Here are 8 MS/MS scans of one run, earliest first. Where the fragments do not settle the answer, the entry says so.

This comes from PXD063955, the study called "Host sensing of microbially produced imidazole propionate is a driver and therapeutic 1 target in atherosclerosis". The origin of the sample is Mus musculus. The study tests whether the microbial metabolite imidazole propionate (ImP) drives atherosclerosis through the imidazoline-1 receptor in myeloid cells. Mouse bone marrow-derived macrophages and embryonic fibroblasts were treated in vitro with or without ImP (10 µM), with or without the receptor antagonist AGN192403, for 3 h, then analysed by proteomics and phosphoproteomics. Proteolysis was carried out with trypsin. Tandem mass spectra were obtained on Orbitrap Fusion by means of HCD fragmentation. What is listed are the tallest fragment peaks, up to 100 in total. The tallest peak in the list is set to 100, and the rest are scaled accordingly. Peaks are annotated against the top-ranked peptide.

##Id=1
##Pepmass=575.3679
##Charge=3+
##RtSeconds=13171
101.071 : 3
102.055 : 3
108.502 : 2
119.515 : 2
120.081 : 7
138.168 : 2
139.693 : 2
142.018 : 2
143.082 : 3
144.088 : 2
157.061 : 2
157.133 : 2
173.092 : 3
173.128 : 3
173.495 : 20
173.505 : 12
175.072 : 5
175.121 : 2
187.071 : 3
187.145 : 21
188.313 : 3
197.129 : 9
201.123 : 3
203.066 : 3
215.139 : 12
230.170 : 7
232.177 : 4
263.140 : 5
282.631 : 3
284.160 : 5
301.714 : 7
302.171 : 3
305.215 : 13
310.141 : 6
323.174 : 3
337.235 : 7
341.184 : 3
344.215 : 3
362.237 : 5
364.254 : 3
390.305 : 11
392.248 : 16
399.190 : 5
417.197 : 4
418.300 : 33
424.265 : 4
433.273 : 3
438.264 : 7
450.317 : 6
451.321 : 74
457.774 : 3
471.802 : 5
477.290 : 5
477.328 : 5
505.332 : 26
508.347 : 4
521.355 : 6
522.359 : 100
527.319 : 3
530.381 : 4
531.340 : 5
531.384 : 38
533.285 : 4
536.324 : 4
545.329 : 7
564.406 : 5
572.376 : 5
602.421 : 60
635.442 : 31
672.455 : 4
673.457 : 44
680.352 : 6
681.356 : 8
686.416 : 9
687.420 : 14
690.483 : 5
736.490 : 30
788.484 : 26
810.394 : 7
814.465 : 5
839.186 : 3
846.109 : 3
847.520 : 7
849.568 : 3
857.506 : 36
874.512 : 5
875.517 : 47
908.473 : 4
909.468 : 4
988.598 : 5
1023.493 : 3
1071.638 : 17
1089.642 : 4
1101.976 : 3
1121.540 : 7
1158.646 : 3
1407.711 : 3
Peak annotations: 143.082 = internal-AA, 173.128 = internal-SI-CO, 175.072 = internal-N(deam)S-CO, 187.071 = internal-AN(deam), 187.145 = internal-IT-CO, 197.129 = internal-IT-H2O, 201.123 = internal-SI, 203.066 = internal-N(deam)S, 215.139 = internal-IT, 284.160 = internal-SIT-H2O, 302.171 = internal-SIT, 305.215 = intact tag, 390.305 = a1, 417.197 = internal-N(deam)SIT, 418.300 = b1, 451.321 = y1, 505.332 = y2-NH3, 522.359 = y2, 531.384 = b2, 602.421 = b3, 635.442 = y3, 673.457 = b4, 736.490 = y4, 788.484 = b5, 847.520 = a6, 849.568 = y5, 857.506 = b6-H2O, 875.517 = b6, 988.598 = b7, 1071.638 = b8-H2O, 1089.642 = b8
Candidate: (tmtpro)-IIAAN(deam)SITLAK(tmtpro) 0.99
Explained intensity: 68%
Organism: Mus musculus

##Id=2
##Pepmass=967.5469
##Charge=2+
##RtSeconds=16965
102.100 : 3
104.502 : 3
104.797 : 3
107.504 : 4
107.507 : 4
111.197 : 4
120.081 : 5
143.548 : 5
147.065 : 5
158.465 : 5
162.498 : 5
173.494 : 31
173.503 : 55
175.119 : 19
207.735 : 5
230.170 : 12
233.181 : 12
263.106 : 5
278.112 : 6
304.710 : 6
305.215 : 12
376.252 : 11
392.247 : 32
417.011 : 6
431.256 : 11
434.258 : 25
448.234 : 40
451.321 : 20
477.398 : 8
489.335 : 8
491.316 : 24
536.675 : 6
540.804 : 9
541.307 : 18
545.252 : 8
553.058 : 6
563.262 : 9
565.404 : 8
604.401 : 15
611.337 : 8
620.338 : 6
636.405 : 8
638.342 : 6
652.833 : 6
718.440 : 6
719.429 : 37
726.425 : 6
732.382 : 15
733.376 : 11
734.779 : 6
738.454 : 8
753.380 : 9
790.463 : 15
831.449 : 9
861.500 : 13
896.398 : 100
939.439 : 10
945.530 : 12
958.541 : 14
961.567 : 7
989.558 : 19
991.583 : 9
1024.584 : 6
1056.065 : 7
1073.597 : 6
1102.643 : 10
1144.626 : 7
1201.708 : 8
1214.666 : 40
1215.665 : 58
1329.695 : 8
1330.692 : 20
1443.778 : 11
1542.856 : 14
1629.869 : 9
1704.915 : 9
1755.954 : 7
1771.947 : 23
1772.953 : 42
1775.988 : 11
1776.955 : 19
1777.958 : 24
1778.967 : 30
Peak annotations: 175.119 = y1, 305.215 = intact tag, 392.247 = b1, 448.234 = y3, 491.316 = b2, 545.252 = y4-H2O, 563.262 = y4, 604.401 = b3, 719.429 = b4, 733.376 = y6, 790.463 = b5, 861.500 = b6, 945.530 = y8, 958.541 = prec-H2O++, 961.567 = a7, 989.558 = b7, 1073.597 = y9, 1102.643 = b8, 1144.626 = y10, 1201.708 = b9, 1215.665 = y11, 1330.692 = y12, 1443.778 = y13, 1542.856 = y14, 1629.869 = b13-NH3
Candidate: (tmtpro)-SVLDAAQIVGLN(deam)C(cam)LR 0.90
Explained intensity: 36%
Organism: Mus musculus

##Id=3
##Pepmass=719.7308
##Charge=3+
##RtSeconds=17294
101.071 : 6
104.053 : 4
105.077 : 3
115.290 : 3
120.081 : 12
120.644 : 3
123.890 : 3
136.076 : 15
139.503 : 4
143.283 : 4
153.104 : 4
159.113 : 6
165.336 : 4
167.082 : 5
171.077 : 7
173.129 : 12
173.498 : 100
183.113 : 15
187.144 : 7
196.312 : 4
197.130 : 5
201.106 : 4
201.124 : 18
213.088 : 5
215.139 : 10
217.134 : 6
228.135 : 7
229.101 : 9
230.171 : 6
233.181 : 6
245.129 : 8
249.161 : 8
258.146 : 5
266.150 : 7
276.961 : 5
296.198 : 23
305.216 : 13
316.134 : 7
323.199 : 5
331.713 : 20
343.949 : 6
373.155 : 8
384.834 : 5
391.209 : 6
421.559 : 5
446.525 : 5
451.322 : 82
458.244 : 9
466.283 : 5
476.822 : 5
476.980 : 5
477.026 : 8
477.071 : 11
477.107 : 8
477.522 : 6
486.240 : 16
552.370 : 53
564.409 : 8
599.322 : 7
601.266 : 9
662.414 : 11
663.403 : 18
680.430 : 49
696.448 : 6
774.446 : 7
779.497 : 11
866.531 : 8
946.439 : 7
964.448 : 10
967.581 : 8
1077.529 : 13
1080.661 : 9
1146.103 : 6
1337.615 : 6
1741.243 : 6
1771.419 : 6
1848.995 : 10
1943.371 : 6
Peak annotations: 101.071 = Imm-Q, 104.053 = Imm-M, 136.076 = Imm-Y, 173.129 = a2, 183.113 = b2-H2O, 187.144 = internal-TL-CO, 197.130 = internal-TL-H2O, 201.106 = internal-PM-CO, 201.124 = b2, 213.088 = internal-DP, 215.139 = internal-TL, 228.135 = internal-VQ, 229.101 = internal-PM, 258.146 = internal-SGI, 296.198 = b3-H2O, 305.216 = intact tag, 316.134 = internal-PMS, 331.713 = y3-H2O++, 373.155 = internal-PMSG, 451.322 = y1, 486.240 = internal-PMSGI, 552.370 = y2, 599.322 = internal-PMSGIL, 662.414 = y3-H2O, 663.403 = y3-NH3, 680.430 = y3, 774.446 = y12-H2O++, 779.497 = y4, 866.531 = y5, 946.439 = b9-H2O, 964.448 = b9, 967.581 = y6, 1077.529 = b10, 1080.661 = y7
Candidate: VTLYDPMSGILTSVQTK(tmtpro) 0.99
Explained intensity: 58%
Organism: Mus musculus

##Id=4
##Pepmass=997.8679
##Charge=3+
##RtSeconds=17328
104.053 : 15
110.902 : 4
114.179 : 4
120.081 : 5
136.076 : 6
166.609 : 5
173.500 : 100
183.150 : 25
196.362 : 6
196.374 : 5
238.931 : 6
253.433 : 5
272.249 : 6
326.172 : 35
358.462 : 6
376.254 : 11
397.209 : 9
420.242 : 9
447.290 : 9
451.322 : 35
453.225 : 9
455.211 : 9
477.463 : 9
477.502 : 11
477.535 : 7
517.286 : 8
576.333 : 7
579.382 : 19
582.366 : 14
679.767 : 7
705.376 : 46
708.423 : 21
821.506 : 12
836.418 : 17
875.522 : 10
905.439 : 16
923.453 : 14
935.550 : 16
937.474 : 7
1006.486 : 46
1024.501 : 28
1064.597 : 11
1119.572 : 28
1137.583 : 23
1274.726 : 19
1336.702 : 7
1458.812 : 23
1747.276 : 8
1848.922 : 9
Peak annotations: 104.053 = Imm-M, 326.172 = internal-PID, 376.254 = b1, 397.209 = internal-PIDA, 447.290 = b2, 451.322 = y1, 576.333 = b3, 579.382 = y2, 705.376 = b4, 708.423 = y3, 821.506 = y4, 836.418 = b5, 905.439 = b6-H2O, 923.453 = b6, 935.550 = y5, 1006.486 = b7-H2O, 1024.501 = b7, 1064.597 = y6, 1119.572 = b8-H2O, 1137.583 = b8, 1274.726 = y8, 1458.812 = y10
Candidate: (tmtpro)-AAEQ(deam)MSTLPIDAPSPLENLEQK(tmtpro) 0.99
Explained intensity: 60%
Organism: Mus musculus

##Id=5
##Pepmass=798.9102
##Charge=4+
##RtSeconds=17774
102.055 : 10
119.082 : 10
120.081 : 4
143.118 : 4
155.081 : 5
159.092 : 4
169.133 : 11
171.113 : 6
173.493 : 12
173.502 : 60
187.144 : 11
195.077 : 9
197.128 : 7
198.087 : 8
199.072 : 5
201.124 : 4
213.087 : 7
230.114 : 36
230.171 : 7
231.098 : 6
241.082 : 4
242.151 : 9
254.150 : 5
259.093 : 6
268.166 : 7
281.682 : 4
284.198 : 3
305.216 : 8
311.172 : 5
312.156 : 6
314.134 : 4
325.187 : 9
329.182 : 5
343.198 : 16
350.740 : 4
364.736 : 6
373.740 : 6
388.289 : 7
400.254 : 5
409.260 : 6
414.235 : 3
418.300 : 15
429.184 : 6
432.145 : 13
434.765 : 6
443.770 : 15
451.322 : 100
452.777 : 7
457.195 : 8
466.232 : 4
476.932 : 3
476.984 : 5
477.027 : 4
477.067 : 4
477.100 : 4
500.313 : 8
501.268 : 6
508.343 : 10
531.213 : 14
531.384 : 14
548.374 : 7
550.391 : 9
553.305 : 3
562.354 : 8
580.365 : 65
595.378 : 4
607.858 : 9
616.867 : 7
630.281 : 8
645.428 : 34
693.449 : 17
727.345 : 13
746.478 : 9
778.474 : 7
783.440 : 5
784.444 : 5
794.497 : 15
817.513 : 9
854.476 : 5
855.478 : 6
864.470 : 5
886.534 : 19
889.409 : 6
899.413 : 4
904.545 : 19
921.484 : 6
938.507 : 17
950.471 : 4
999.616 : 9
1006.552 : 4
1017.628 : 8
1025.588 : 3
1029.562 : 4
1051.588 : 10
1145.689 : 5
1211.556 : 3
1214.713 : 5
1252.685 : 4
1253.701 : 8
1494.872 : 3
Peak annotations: 102.055 = Imm-E, 159.092 = Imm-W, 213.087 = b2-NH3, 230.114 = b2, 242.151 = internal-AGI, 254.150 = internal-GPV, 268.166 = internal-PVA, 281.682 = y2-H2O++, 284.198 = internal-GIL, 305.216 = intact tag, 314.134 = internal-DPT, 325.187 = b3-H2O, 343.198 = b3, 414.235 = b4, 451.322 = y1, 457.195 = internal-PTEE, 501.268 = b5, 562.354 = y2-H2O, 580.365 = y2, 693.449 = y3, 794.497 = y4, 889.409 = b8
Candidate: TQLASWSDPTEETGPVAGILDTETLEK(tmtpro) 0.90
Explained intensity: 35%
Organism: Mus musculus

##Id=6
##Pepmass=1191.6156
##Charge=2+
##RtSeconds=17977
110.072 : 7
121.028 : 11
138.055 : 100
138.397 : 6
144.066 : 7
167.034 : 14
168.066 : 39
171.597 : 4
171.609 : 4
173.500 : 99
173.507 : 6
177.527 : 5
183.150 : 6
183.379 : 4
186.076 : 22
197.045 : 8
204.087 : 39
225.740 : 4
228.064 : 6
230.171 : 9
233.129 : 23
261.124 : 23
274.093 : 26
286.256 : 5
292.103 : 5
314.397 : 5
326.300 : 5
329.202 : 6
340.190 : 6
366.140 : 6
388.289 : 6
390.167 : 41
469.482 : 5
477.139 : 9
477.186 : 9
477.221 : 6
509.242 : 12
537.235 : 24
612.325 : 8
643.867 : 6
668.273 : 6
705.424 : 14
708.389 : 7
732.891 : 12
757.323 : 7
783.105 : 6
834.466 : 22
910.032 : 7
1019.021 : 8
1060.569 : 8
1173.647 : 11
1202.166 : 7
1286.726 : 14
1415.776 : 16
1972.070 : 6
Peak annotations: 643.867 = b9++, 705.424 = b4, 708.389 = b10++, 757.323 = y6, 834.466 = b5, 1060.569 = b7, 1173.647 = b8, 1286.726 = b9, 1415.776 = b10
Candidate: TNGK(tmtpro)EPELLEPIPYEFMA 0.90
Explained intensity: 13%
Organism: Mus musculus

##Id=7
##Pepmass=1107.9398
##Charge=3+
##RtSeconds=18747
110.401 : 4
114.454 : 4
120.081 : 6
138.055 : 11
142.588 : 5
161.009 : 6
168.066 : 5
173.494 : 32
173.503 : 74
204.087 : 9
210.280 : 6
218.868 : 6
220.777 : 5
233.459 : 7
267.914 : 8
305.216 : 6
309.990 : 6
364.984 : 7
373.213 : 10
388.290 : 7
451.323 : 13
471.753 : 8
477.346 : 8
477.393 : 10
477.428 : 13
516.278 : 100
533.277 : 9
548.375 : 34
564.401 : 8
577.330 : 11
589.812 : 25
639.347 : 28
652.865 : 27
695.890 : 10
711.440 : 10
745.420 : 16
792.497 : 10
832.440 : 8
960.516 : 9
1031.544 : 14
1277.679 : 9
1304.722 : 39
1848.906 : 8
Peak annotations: 120.081 = Imm-F, 305.216 = intact tag, 451.323 = y1, 548.375 = y2, 577.330 = b3, 652.865 = y9++, 711.440 = y3, 745.420 = b5, 832.440 = b6, 960.516 = b7, 1031.544 = b8, 1277.679 = b10, 1304.722 = y9
Candidate: (tmtpro)-SANPASQAFVLVDASAALPPDGNLYPK(tmtpro) 0.90
Explained intensity: 31%
Organism: Mus musculus
Peptide ends: one end was not made by the enzyme

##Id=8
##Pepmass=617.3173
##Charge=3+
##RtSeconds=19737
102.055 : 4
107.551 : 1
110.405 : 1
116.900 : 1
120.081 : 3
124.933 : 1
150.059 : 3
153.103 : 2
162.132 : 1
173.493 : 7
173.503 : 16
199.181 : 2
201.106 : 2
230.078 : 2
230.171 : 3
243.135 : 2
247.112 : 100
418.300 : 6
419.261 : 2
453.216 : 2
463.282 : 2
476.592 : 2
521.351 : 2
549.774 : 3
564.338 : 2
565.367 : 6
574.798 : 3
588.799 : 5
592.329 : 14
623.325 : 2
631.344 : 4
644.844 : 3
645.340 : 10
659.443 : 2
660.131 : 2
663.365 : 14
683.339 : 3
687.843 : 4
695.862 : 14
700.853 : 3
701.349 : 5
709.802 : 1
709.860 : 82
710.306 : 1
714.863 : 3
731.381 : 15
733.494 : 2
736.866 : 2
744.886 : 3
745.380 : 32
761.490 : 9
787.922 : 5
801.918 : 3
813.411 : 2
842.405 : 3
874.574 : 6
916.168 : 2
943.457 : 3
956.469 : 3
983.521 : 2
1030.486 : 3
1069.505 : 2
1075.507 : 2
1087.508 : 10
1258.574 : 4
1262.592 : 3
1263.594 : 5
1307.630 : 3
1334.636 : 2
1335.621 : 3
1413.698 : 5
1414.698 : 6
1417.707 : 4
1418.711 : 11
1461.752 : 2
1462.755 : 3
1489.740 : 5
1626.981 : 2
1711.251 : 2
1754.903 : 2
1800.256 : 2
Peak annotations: none made
Candidate: unassigned